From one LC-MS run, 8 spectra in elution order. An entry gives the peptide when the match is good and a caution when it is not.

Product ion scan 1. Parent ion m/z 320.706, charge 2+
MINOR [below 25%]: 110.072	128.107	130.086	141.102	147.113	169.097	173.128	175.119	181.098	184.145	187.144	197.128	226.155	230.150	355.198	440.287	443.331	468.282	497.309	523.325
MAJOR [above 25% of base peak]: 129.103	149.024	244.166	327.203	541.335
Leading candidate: VGIPALA (confidence 0.15); or VGLPALA (confidence 0.15); or anything else (confidence 0.70)
Matched peaks, assuming the first: 541.335 is y6, 129.103 is a2

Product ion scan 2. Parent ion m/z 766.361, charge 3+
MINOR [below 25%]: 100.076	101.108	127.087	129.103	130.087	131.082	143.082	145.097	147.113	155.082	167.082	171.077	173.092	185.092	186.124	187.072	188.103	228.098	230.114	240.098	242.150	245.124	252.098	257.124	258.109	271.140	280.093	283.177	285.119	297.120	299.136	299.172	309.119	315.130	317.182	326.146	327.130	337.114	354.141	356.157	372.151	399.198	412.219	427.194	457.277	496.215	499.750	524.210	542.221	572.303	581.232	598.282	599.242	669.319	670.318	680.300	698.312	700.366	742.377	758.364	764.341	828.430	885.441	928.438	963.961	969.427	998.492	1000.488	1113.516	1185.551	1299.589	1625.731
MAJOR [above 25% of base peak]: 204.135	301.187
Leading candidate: no peptide assigned

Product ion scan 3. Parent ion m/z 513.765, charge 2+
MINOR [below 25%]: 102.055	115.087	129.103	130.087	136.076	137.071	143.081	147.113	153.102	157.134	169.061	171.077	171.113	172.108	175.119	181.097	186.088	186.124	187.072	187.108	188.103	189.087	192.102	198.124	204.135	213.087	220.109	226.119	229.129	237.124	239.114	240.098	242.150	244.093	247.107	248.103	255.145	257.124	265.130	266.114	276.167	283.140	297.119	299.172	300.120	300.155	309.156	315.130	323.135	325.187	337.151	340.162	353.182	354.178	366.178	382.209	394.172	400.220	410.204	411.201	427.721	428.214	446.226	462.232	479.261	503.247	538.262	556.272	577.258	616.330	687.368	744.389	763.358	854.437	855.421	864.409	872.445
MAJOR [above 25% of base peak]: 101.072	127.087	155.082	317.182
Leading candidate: no reliable match

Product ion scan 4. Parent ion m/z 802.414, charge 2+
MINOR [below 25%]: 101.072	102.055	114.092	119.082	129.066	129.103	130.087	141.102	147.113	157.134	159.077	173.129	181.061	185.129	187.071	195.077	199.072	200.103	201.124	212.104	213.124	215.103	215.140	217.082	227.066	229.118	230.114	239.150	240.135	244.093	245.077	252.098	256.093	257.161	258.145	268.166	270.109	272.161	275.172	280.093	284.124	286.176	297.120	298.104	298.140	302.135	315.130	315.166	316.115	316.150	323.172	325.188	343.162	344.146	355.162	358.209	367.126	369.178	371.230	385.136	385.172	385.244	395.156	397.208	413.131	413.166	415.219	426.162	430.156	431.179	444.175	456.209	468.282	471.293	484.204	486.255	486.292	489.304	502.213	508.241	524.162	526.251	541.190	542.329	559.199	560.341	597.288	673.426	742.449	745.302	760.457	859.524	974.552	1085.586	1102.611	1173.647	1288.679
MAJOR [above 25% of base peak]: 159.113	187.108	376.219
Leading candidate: SVEDAQDVSLALTQK (confidence 0.99)
Elemental formula: C67H114N18O27 | Theoretical neutral mass: 1602.8101 Da | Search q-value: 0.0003 | From protein: Collagen alpha-3(VI) chain (Col6a3, E9PWQ3)
Matched peaks: 159.113 is a2, 187.108 is b2, 376.219 is y3, 760.457 is y7, 560.341 is y5, 489.304 is y4, 258.145 is y2-NH3, 245.077 is internal ED, 315.130 is internal DAQ, 298.104 is internal EDA-H2O, 974.552 is y9, 230.114 is internal TQ, 227.066 is internal ED-H2O, 275.172 is y2, 147.113 is y1, 859.524 is y8, 244.093 is internal QD, 272.161 is internal SLA, 257.161 is y2-H2O, 102.055 is E immonium, 200.103 is internal AQ, 129.103 is y1-H2O, 101.072 is Q immonium, 185.129 is internal LA, 413.166 is b4-H2O, 431.179 is b4, 673.426 is y6, 201.124 is internal SL, 316.150 is b3, 1102.611 is y10, 316.115 is internal EDA, 430.156 is internal DAQD, 187.071 is internal DA, 344.146 is internal VED, 1085.586 is y10-NH3, 471.293 is y4-H2O, 484.204 is b5-H2O, 159.077 is internal DA-CO, 298.140 is b3-H2O, 130.087 is y1-NH3, 217.082 is internal ED-CO, 284.124 is internal DVS-H2O, 229.118 is internal VE, 302.135 is internal DVS, 1173.647 is y11, 502.213 is b5, 286.176 is internal ALT, 415.219 is internal DVSL, 343.162 is internal QDV, 385.244 is internal SLAL, 268.166 is internal ALT-H2O, 371.230 is internal VSLA, 1288.679 is y12, 742.449 is y7-H2O, 215.103 is internal DV, 542.329 is y5-H2O, 173.129 is internal SL-CO, 358.209 is y3-H2O, 444.175 is internal EDAQ, 157.134 is internal LA-CO, 212.104 is internal TQ-H2O, 215.140 is internal LT, 745.302 is b7

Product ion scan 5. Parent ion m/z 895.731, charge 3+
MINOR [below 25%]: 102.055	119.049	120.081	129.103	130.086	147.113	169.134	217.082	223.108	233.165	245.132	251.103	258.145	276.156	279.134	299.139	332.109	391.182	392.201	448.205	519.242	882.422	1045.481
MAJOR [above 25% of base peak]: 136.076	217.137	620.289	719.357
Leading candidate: IMFINNC[Carbamidomethyl]SLTDDSEYYVTAGDEK (confidence 0.99)
Elemental formula: C115H173N27O43S2 | Theoretical neutral mass: 2684.1622 Da | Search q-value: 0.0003 | From protein: Myosin-binding protein C, slow-type (Mybpc1, A0A571BEN1)
Matched peaks: 136.076 is Y immonium, 620.289 is y6, 217.137 is a2, 719.357 is y7, 245.132 is b2, 448.205 is y4, 276.156 is y2, 882.422 is y8, 392.201 is b3, 519.242 is y5, 217.082 is internal TD, 258.145 is y2-H2O, 102.055 is E immonium, 129.103 is y1-H2O, 147.113 is y1, 1045.481 is y9, 332.109 is internal TDD, 391.182 is y3, 130.086 is y1-NH3, 120.081 is F immonium

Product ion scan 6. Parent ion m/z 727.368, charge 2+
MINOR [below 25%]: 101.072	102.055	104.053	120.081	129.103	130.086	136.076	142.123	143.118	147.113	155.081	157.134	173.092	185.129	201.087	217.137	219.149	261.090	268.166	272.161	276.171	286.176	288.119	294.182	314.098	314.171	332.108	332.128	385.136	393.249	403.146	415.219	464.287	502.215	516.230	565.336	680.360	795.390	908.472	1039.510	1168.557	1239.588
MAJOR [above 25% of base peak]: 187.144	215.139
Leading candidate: TLAEMIDDTAVFK (confidence 0.99)
Elemental formula: C64H104N14O22S | Theoretical neutral mass: 1452.7170 Da | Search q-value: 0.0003 | From protein: Inhibitor of nuclear factor kappa-B kinase-interacting protein (Ikbip, Q9DBZ1)
Matched peaks: 187.144 is a2, 215.139 is b2, 201.087 is internal AE, 294.182 is y2, 286.176 is b3, 147.113 is y1, 403.146 is internal DDTA, 129.103 is y1-H2O, 120.081 is F immonium, 908.472 is y8, 173.092 is internal TA, 795.390 is y7, 104.053 is M immonium, 393.249 is y3, 565.336 is y5, 332.128 is internal AEM, 130.086 is y1-NH3, 415.219 is b4, 464.287 is y4, 332.108 is internal DDT, 1239.588 is y11, 314.098 is internal DDT-H2O, 1039.510 is y9, 102.055 is E immonium, 680.360 is y6, 272.161 is internal TAV, 268.166 is b3-H2O, 314.171 is internal LAE, 276.171 is y2-H2O, 157.134 is internal LA-CO, 155.081 is internal TA-H2O, 1168.557 is y10, 261.090 is internal EM, 288.119 is internal DTA, 185.129 is internal LA

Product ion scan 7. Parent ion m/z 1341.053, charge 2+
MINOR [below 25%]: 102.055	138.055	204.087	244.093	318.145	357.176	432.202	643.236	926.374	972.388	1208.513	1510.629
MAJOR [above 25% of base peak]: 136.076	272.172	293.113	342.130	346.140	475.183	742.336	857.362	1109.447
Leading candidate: [Gln->pyro-Glu]-QAYEIQDPEDWDVHDDFYC[Carbamidomethyl]PR (confidence 0.90)
Elemental formula: C119H157N29O41S | Theoretical neutral mass: 2680.0812 Da | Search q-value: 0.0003 | From protein: Keratocan (Kera, O35367)
Matched peaks: 136.076 is Y immonium, 293.113 is internal YE, 475.183 is b4, 742.336 is y5, 346.140 is b3, 857.362 is y6, 1109.447 is y8, 342.130 is internal DPE, 272.172 is y2, 972.388 is y7, 643.236 is internal PEDWD, 432.202 is y3, 1208.513 is y9, 102.055 is E immonium, 244.093 is internal QD, 357.176 is internal IQD, 318.145 is a3

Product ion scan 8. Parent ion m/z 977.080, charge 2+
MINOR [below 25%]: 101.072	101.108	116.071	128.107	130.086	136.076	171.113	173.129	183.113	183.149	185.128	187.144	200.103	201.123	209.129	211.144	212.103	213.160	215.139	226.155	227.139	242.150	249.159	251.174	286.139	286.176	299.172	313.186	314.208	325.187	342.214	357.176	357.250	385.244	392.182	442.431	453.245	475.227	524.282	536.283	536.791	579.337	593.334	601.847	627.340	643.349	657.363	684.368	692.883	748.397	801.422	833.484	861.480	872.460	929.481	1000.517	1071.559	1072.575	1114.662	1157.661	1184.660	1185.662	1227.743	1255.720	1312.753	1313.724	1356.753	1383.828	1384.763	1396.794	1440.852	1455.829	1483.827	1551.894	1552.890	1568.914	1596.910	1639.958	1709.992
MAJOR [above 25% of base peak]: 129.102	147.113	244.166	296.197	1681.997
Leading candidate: unknown

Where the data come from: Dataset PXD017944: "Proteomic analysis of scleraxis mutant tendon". Organism: Mus musculus. Conditions of this sample: material: plantaris tendon; genotype: wild type; treatment: mechanical overload; time: 14 days overload; extract: 4 M guanidine-HCl soluble fraction. Digestion of the proteins employed trypsin. Acquired on Q Exactive.